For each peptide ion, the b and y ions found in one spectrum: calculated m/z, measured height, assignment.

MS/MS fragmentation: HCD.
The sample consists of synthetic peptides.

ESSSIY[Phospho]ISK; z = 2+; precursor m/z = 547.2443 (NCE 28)
147.11|80 <y1+>
217.08|70 <b2+>
234.14|220 <y2+>
347.23|170 <y3+>
352.17|50 <y5++>
395.69|80 <y6++>
439.21|70 <y7++>
482.72|10 <y8++>
590.26|1000 <y4+>
703.34|430 <y5+>
790.37|390 <y6+>
877.41|330 <y7+>
964.44|60 <y8+>

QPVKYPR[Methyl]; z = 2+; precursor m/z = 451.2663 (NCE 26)
189.13|170 <y1+>
286.19|760 <y2+>
289.18|250 <y4++>
325.19|40 <b3+>
338.71|240 <y5++>
387.24|200 <y6++>
449.25|1000 <y3+>
577.35|480 <y4+>
676.41|690 <y5+>
773.47|50 <y6+>

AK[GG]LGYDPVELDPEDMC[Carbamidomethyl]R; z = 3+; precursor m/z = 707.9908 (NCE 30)
175.12|50 <y1+>
314.18|90 <b2+>
335.15|20 <y2+>
381.69|30 <b6++>
404.16|380 <y6++>
427.27|70 <b3+>
430.22|130 <b7++>
461.67|40 <y7++>
466.19|110 <y3+>
479.75|30 <b8++>
484.29|20 <b4+>
544.27|40 <b9++>
581.22|110 <y4+>
647.35|120 <b5+>
680.80|10 <y11++>
710.26|90 <y5+>
762.38|320 <b6+>
807.31|1000 <y6+>
859.43|60 <b7+>
922.34|240 <y7+>
958.50|140 <b8+>
1035.42|110 <y8+>
1087.54|120 <b9+>
1164.47|110 <y9+>
1200.63|20 <b10+>
1315.65|20 <b11+>

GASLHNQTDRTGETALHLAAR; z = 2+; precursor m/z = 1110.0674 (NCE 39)
129.07|70 <b2+>
175.12|1000 <y1+>
216.10|390 <b3+>
246.16|230 <y2+>
317.19|320 <y3+>
329.18|80 <b4+>
430.28|320 <y4+>
466.24|600 <b5+>
567.34|370 <y5+>
580.28|340 <b6+>
648.36|660 <y12++>
680.42|180 <y6+>
684.32|100 <b13++>
705.88|70 <y13++>
708.34|210 <b7+>
734.84|300 <b14++>
751.46|180 <y7+>
770.36|660 <b15++>
809.39|100 <b8+>
826.90|270 <b16++>
852.51|420 <y8+>
877.45|90 <y16++>
895.43|380 <b17++>
924.42|240 <b9+>
945.98|90 <y17++>
987.49|110 <b19++>
1002.52|100 <y18++>
1038.57|350 <y10+>
1080.52|220 <b10+>
1139.62|410 <y11+>
1181.57|70 <b11+>
1295.72|140 <y12+>
1367.63|90 <b13+>
1652.80|340 <b16+>

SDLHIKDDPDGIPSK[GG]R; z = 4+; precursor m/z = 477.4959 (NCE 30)
175.12|40 <y1+>
203.07|40 <b2+>
301.17|760 <y4++>
398.52|30 <b11+++>
417.26|40 <y2+>
453.21|100 <b4+>
462.72|80 <b8++>
504.29|270 <y3+>
511.25|50 <b9++>
566.29|110 <b5+>
568.76|70 <b10++>
597.28|600 <b11++>
601.34|1000 <y4+>
653.82|50 <b12++>
809.42|20 <b7+>
924.44|120 <b8+>
1193.54|40 <b11+>

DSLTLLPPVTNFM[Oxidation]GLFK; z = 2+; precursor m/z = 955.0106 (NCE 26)
147.11|129 <y1+>
203.07|323 <b2+>
294.18|452 <y2+>
316.15|516 <b3+>
417.20|1000 <b4+>
464.29|161 <y4+>
530.28|516 <b5+>
585.30|194 <y10++>
611.32|194 <y5+>
633.83|968 <y11++>
643.37|161 <b6+>
758.39|129 <y6+>
872.43|161 <y7+>

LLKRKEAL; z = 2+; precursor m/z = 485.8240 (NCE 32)
132.10|180 <y1+>
203.14|190 <y2+>
372.74|320 <y6++>
384.76|130 <b6++>
420.28|600 <b7++>
429.28|1000 <y7++>
616.38|170 <y5+>
639.47|90 <b5+>
744.47|910 <y6+>
768.51|230 <b6+>
857.56|440 <y7+>

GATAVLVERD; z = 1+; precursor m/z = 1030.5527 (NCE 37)
129.07|30 <b2+>
230.11|450 <b3+>
290.15|430 <y2+>
301.15|1000 <b4+>
400.22|870 <b5+>
419.19|120 <y3+>
513.30|310 <b6+>
518.26|100 <y4+>
612.37|90 <b7+>
631.34|90 <y5+>
730.41|30 <y6+>
801.45|60 <y7+>
897.52|160 <b9+>
902.49|30 <y8+>

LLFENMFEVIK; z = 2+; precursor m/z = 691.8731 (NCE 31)
147.11|160 <y1+>
227.18|620 <b2+>
260.20|120 <y2+>
359.27|110 <y3+>
374.24|70 <b3+>
488.31|140 <y4+>
503.29|30 <b4+>
578.79|90 <y9++>
635.38|190 <y5+>
766.42|170 <y6+>
880.46|560 <y7+>
1009.50|520 <y8+>
1156.57|1000 <y9+>
1269.65|50 <y10+>

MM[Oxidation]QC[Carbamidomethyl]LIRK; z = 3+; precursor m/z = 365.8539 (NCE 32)
147.11|220 <y1+>
208.65|40 <y3++>
265.19|50 <y4++>
279.08|210 <b2+>
303.21|640 <y2+>
345.21|140 <y5++>
407.14|140 <b3+>
409.24|70 <y6++>
416.30|1000 <y3+>
482.76|80 <y7++>
529.38|590 <y4+>
567.17|40 <b4+>
689.41|690 <y5+>
817.47|120 <y6+>